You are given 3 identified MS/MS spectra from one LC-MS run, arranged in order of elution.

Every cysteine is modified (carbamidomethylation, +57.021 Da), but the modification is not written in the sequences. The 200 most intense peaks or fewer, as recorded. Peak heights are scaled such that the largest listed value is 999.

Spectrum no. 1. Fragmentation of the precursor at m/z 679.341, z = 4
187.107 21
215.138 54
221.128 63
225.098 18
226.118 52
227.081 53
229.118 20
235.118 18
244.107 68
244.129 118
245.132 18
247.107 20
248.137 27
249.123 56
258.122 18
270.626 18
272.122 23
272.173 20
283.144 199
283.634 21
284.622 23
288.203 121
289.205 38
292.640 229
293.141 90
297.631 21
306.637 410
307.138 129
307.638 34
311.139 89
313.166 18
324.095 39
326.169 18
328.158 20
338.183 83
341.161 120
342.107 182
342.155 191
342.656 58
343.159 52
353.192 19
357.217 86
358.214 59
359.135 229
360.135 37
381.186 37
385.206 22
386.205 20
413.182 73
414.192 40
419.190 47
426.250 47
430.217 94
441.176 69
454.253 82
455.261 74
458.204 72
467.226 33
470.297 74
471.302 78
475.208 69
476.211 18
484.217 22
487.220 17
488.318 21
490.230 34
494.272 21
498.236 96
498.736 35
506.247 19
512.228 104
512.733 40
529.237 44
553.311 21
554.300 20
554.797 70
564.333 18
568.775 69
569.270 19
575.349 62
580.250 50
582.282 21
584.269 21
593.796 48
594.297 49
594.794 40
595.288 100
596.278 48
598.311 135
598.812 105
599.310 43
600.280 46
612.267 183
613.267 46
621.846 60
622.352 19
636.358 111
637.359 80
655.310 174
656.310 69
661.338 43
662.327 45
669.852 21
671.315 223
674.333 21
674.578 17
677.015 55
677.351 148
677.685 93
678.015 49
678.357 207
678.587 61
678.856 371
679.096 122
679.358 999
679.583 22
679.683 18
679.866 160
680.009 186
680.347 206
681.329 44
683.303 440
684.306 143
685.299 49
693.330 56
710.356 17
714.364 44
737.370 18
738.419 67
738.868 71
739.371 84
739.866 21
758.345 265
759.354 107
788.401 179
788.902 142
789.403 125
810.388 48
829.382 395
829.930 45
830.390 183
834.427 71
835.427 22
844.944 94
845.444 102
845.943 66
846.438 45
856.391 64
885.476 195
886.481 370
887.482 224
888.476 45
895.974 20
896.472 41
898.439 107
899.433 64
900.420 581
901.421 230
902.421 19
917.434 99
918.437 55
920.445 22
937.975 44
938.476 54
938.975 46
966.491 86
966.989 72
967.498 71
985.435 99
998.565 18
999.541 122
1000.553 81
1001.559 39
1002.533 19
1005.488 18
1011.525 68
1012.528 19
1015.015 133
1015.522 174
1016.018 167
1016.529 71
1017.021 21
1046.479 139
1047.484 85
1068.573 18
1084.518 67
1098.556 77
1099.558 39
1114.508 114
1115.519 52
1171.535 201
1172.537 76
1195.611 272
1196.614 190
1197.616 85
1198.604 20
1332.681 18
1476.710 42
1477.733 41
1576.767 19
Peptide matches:
1) RCGTHAPGWIVGSHPSLCYSLVTR via the M+3 peak, 0.99
PTMs: only the fixed ones; Backbone bonds with an ion: 17 of 23
Peak labels:
226.118: int(APG)
244.129: int(VGS)
245.132: int(VGS) 13C
297.631: b_5-H2O++
306.637: b_5++
307.138: b_5++ 13C
307.638: b_5++ 13C2
341.161: int(PGW)
342.155: b_6++
342.656: b_6++ 13C
343.159: b_6++ 13C2
357.217: y_3-H2O
358.214: y_3-NH3
381.186: int(VGSH)
419.190: b_8++
458.204: int(PSLC)
475.208: b_4
476.211: b_4 13C
488.318: y_4
506.247: b_14+++
512.228: b_9++
512.733: b_9++ 13C
553.311: int(PGWIV)
568.775: b_10++
575.349: y_5
584.269: a_5
598.311: y_10++
598.812: y_10++ 13C
599.310: y_10++ 13C2
612.267: b_5
613.267: b_5 13C
655.310: a_6
656.310: a_6 13C
674.333: parent-NH3++++
674.578: parent-NH3++++ 13C
677.015: y_18+++
677.351: y_18+++ 13C
677.685: y_18+++ 13C2
678.015: y_18+++ 13C3
678.587: parent++++
681.329: b_13-H2O++
683.303: b_6
684.306: b_6 13C
710.356: y_12++
738.419: y_6
738.868: y_13++
739.371: y_13++ 13C
788.401: y_14++
788.902: y_14++ 13C
789.403: y_14++ 13C2
844.944: y_15++
845.444: y_15++ 13C
845.943: y_15++ 13C2
846.438: y_15++ 13C3
898.439: y_7
937.975: y_16++
938.476: y_16++ 13C
938.975: y_16++ 13C2
966.491: y_17++
966.989: y_17++ 13C
967.498: y_17++ 13C2
1011.525: y_8
1012.528: y_8 13C
1015.015: y_18++
1015.522: y_18++ 13C
1016.018: y_18++ 13C2
1016.529: y_18++ 13C3
1098.556: y_9
1099.558: y_9 13C
1195.611: y_10
1196.614: y_10 13C
1197.616: y_10 13C2
1332.681: y_11
1476.710: y_13

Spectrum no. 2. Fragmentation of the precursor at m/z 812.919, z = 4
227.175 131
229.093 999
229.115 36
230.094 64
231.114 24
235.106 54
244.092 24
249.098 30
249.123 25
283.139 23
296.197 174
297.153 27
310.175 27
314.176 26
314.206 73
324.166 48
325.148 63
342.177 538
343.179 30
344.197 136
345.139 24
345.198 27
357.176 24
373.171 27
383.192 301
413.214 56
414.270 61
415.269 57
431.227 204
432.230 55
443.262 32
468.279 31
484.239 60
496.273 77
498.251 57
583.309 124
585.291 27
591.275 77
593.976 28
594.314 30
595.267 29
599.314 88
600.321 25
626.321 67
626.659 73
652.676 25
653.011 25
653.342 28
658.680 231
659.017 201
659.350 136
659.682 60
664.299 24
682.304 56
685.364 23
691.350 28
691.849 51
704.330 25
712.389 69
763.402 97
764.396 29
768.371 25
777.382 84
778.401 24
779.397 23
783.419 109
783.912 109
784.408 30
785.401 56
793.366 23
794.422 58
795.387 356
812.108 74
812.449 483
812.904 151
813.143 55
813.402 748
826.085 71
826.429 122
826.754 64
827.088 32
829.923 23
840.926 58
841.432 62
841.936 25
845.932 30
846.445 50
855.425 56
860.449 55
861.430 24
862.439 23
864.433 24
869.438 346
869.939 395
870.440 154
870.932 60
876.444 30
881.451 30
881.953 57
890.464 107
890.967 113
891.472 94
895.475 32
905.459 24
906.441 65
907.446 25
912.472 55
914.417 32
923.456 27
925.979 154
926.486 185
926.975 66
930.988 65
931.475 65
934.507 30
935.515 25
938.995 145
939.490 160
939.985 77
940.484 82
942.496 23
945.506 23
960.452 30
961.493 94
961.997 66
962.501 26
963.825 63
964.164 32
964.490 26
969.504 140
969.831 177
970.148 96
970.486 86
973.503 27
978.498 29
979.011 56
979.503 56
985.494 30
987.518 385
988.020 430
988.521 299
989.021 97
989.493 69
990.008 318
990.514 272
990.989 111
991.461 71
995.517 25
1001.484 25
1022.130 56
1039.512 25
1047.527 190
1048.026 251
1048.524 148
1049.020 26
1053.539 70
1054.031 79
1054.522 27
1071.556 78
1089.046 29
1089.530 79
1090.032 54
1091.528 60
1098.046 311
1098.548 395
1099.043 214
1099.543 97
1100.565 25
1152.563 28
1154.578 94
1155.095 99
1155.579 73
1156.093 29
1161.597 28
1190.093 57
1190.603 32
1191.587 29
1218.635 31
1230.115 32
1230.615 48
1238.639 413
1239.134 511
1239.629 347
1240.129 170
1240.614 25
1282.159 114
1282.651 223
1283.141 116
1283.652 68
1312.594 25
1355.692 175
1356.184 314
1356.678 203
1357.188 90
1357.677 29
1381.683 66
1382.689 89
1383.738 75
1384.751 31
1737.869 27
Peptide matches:
1) NNIPVFSPAITDGAIGDAIYFHSYRNPGLK via the M+1 peak, 0.99
PTMs: none; Backbone bonds with an ion: 21 of 29
Peak labels:
229.093: b_2
230.094: b_2 13C
235.106: int(FS)
244.092: int(DGA)
314.176: a_3
324.166: b_3-H2O
325.148: b_3-NH3
342.177: b_3
343.179: b_3 13C
344.197: int(PVF)
345.139: int(TDGA)
345.198: int(PVF) 13C
357.176: int(DGAI)
414.270: y_4
431.227: int(PVFS)
432.230: int(PVFS) 13C
599.314: int(PVFSPA)
600.321: int(PVFSPA) 13C
685.364: b_6
691.350: y_11++
691.849: y_11++ 13C
783.419: y_13++
826.085: y_23+++
840.926: y_14++
841.432: y_14++ 13C
841.936: y_14++ 13C2
860.449: y_15-H2O++
869.438: b_8
870.440: b_8 13C
923.456: b_9-NH3
925.979: y_16++
926.486: y_16++ 13C
934.507: y_8
935.515: y_8 13C
961.493: y_17++
961.997: y_17++ 13C
962.501: y_17++ 13C2
969.504: y_27+++
969.831: y_27+++ 13C
990.008: y_18++
990.514: y_18++ 13C
1047.527: y_19++
1048.026: y_19++ 13C
1048.524: y_19++ 13C2
1049.020: y_19++ 13C3
1053.539: y_9-H2O
1071.556: y_9
1089.046: y_20-H2O++
1089.530: y_20-NH3++
1090.032: y_20-NH3++ 13C
1098.046: y_20++
1098.548: y_20++ 13C
1099.043: y_20++ 13C2
1099.543: y_20++ 13C3
1154.578: y_21++
1190.093: y_22++
1190.603: y_22++ 13C
1218.635: y_10
1230.115: y_23-NH3++
1230.615: y_23-NH3++ 13C
1238.639: y_23++
1239.134: y_23++ 13C
1239.629: y_23++ 13C2
1240.129: y_23++ 13C3
1282.159: y_24++
1282.651: b_24++
1355.692: y_25++
1356.184: y_25++ 13C
1356.678: y_25++ 13C2
1357.188: y_25++ 13C3
1381.683: y_11
1382.689: y_11 13C
1737.869: y_15

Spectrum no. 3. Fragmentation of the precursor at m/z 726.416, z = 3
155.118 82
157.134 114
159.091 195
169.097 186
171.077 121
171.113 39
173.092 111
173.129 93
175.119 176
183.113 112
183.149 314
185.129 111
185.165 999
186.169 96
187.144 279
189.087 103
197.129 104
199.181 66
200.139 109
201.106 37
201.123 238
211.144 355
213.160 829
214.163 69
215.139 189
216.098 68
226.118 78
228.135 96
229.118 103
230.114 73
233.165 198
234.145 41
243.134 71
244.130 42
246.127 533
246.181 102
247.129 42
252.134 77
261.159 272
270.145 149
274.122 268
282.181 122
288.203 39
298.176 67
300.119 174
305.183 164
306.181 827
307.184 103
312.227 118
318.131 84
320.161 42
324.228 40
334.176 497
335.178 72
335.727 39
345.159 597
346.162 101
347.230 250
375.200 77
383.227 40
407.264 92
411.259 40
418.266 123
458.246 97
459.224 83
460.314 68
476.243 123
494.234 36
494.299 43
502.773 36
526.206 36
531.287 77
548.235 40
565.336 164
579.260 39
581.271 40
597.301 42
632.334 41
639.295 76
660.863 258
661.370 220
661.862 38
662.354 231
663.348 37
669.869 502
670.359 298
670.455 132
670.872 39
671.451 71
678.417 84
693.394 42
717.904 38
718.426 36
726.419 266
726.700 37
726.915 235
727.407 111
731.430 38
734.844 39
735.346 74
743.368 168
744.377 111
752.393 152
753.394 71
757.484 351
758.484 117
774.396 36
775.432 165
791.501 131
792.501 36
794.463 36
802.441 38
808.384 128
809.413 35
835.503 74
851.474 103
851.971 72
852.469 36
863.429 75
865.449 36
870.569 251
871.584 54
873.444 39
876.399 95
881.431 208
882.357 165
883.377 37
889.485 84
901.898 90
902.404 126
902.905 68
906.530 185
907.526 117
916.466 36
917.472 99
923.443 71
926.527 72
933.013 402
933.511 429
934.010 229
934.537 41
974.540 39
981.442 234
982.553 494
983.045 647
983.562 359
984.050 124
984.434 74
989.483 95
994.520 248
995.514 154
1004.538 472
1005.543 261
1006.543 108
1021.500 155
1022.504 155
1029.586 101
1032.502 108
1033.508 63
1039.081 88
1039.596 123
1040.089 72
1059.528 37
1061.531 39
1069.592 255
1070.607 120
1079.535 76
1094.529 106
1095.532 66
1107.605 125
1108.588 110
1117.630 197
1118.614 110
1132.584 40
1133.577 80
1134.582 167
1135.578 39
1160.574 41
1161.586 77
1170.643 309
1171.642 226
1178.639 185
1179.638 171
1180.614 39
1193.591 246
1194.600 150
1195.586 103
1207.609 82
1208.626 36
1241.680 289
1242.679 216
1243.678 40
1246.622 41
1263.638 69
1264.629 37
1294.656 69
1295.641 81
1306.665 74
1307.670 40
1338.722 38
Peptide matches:
1) VLVYDRFGQDIISPLLTVK via the M+1 peak, 0.99
PTMs: none; Backbone bonds with an ion: 12 of 18
Peak labels:
185.165: a_2
186.169: a_2 13C
213.160: b_2
214.163: b_2 13C
246.181: y_2
298.176: int(ISP)
312.227: b_3
324.228: int(PLL)
335.727: y_6++
347.230: y_3
411.259: int(IISP)
460.314: y_4
597.301: b_10++
670.455: y_6
757.484: y_7
758.484: y_7 13C
802.441: b_14++
851.474: y_15++
851.971: y_15++ 13C
852.469: y_15++ 13C2
870.569: y_8
933.013: y_16++
933.511: y_16++ 13C
934.010: y_16++ 13C2
982.553: y_17++
1039.081: y_18++
1061.531: b_9-NH3
1193.591: b_10
1194.600: b_10 13C
1306.665: b_11
1307.670: b_11 13C

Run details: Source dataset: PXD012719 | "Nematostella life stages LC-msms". Sampled organism(s): Nematostella vectensis. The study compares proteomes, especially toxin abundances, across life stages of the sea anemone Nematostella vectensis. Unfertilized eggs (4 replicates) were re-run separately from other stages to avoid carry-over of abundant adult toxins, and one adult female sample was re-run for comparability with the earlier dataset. Protease: trypsin. Acquired on Q Exactive with HCD.